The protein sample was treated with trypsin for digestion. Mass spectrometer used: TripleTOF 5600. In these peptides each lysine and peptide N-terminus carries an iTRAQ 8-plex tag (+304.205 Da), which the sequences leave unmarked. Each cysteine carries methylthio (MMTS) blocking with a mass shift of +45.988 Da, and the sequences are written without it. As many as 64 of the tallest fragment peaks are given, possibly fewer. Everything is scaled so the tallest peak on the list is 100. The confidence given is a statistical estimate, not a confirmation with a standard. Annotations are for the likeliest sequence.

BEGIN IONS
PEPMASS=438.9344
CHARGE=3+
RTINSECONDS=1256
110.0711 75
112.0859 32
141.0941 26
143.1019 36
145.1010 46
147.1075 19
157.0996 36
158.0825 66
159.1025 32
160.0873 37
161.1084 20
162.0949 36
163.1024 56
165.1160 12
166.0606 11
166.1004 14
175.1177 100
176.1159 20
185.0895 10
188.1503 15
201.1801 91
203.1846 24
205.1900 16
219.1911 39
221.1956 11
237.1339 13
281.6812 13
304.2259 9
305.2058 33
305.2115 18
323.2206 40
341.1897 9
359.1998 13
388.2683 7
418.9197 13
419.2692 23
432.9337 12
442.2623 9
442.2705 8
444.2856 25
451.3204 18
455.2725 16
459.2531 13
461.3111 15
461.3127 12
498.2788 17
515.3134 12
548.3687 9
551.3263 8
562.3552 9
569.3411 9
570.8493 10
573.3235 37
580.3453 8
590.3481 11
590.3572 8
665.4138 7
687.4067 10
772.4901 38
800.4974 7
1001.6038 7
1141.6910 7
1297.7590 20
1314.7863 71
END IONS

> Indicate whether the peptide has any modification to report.
No, none.

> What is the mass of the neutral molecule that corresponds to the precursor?
1313.781 Da, the result of (m/z minus 1.00728) times 3.

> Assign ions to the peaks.
175.1177 y_1 | 515.3134 y_4 | 461.3127 b_1 | 590.3572 b_2 | 687.4067 b_3 | 800.4974 b_4 | 570.8493 b_7^2 | 498.2788 y_4-17 | 573.3235 b_2-17 | 562.3552 a_2 | 432.9337 precursor-18^3 | 1314.7863 precursor | 112.0859 immonium R-17 | 305.2115 cleaved tag

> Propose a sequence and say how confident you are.
#1 REPLPSRR: fairly confident